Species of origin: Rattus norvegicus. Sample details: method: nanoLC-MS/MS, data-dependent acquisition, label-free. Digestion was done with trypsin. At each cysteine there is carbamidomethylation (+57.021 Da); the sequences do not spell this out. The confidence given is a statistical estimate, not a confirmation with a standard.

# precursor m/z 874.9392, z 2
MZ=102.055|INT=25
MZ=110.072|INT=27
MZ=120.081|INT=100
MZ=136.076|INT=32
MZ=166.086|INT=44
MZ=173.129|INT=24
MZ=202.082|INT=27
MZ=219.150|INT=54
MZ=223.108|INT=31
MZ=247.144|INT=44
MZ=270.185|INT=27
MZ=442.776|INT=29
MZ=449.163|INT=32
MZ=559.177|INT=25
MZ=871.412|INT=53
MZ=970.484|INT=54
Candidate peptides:
- VFMQHIDVLENSLGF (probable)
Share of listed intensity explained: 73%
Bond coverage: 5 of 14
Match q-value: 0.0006
Assigned peaks: 166.086 is y1, 223.108 is y2, 247.144 is b2, 871.412 is b7, 970.484 is b8, 219.150 is a2, 202.082 is internal NS, 102.055 is immonium E, 110.072 is immonium H, 120.081 is immonium F